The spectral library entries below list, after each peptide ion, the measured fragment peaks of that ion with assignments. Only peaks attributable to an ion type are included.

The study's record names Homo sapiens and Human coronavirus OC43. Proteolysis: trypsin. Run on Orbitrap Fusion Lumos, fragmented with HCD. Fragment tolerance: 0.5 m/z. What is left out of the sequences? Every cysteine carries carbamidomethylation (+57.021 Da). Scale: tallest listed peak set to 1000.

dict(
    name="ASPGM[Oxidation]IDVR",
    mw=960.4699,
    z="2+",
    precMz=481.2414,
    mz_values=[131.1, 157.2, 159.1, 175.2, 228.2, 238.2, 274.2, 325.2, 389.4, 402.2, 445.8, 502.4, 649.4, 706.4, 803.4],
    intensity_values=[167, 43, 127, 65, 46, 40, 690, 83, 109, 1000, 194, 97, 90, 412, 197],
    assignment=["a2", "y1-H2O", "b2", "y1", "a3", "b3-H2O", "y2", "y5^2", "y3", "y7^2", "y8^2", "y4", "y5", "y6", "y7"]
)
Reliability: 99%

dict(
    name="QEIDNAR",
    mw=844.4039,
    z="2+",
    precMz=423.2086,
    mz_values=[101.1, 158.1, 175.2, 240.2, 246.2, 343.3, 353.1, 360.2, 414.3, 468.3, 475.3, 476.3, 486.3, 588.3, 589.2, 717.4],
    intensity_values=[139, 129, 440, 269, 264, 119, 66, 410, 832, 105, 1000, 184, 66, 706, 111, 254],
    assignment=["a1", "y1-NH3", "y1", "b2-H2O", "y2", "a3", "b3-H2O", "y3", "precursor-H2O^2", "b4-H2O", "y4", "y4 isotope", "b4", "y5", "y5 isotope", "y6"]
)
Reliability: 99%